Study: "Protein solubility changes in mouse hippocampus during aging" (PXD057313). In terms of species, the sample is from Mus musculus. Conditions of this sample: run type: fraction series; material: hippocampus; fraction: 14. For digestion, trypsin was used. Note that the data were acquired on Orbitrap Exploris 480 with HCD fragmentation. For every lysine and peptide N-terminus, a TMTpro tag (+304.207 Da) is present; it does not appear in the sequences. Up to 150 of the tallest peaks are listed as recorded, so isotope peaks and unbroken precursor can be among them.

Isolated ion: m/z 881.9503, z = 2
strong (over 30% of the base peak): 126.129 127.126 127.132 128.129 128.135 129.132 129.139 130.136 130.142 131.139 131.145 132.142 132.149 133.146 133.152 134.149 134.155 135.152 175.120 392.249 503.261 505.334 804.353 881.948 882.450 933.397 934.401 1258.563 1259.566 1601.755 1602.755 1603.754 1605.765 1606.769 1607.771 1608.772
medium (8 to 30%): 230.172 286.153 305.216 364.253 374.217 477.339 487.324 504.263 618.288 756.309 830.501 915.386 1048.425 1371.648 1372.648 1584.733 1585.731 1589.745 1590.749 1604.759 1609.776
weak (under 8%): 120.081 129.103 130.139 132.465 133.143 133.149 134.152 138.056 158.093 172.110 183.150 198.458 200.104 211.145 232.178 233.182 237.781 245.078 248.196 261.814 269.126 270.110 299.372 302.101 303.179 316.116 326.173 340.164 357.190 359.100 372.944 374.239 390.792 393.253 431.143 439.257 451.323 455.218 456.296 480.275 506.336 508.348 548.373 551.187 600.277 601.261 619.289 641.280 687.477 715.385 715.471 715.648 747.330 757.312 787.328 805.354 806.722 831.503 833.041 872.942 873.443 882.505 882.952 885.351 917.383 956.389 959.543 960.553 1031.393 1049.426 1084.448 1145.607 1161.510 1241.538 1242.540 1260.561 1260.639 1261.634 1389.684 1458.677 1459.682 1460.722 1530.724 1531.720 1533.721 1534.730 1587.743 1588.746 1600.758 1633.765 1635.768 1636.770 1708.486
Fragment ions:
  126.129 reporter ion
  127.126 reporter ion
  127.132 reporter ion
  128.129 reporter ion
  128.135 reporter ion
  129.132 reporter ion
  129.139 reporter ion
  130.136 reporter ion
  130.139 reporter ion
  130.142 reporter ion
  131.139 reporter ion
  131.145 reporter ion
  132.142 reporter ion
  132.149 reporter ion
  133.143 reporter ion
  133.146 reporter ion
  133.149 reporter ion
  133.152 reporter ion
  134.149 reporter ion
  134.152 reporter ion
  134.155 reporter ion
  135.152 reporter ion
  158.093 y1-NH3
  172.110 internal AQ-CO
  175.120 y1
  183.150 internal IP-CO
  200.104 internal AQ
  211.145 internal IP
  245.078 internal DE
  286.153 y2-NH3
  302.101 internal DEG
  303.179 y2
  305.216 cleaved tag
  316.116 internal EGE
  326.173 internal PLD
  357.190 y3-NH3
  364.253 a1
  374.217 y3
  392.249 b1
  393.253 b1 isotope
  431.143 internal DEGE
  439.257 internal IPLD
  455.218 internal PLDE
  477.339 a2
  487.324 b2-H2O
  503.261 y4
  504.263 y4 isotope
  505.334 b2
  506.336 b2 isotope
  600.277 y5-H2O
  601.261 y5-NH3
  618.288 y5
  619.289 y5 isotope
  641.280 internal PLDEGE
  687.477 a4
  715.471 b4
  747.330 y6
  787.328 y7-NH3
  804.353 y7
  805.354 y7 isotope
  830.501 b5
  831.503 b5 isotope
  872.942 p-H2O++
  873.443 p-NH3++
  881.948 p++
  882.450 p++ isotope
  882.952 p++ 2nd isotope
  915.386 y8-H2O
  933.397 y8
  934.401 y8 isotope
  959.543 b6
  960.553 b6 isotope
  1031.393 y9-NH3
  1048.425 y9
  1049.426 y9 isotope
  1145.607 b8
  1161.510 y10
  1241.538 y11-NH3
  1242.540 y11-NH3 isotope
  1258.563 y11
  1259.566 y11 isotope
  1260.561 y11 2nd isotope
  1260.639 b9
  1261.634 b9 isotope
  1371.648 y12
  1372.648 y12 isotope
  1389.684 b10
  1460.722 b11
ID: SIPLDEGEDEAQR
Match confidence: confident
PTMs: only the fixed ones; Molecular formula: C67[13C]7H120N18[15N]2O29; Share of listed intensity explained: 77%; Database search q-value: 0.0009; Taxon: Mus musculus; Observed mass: 1761.886 Da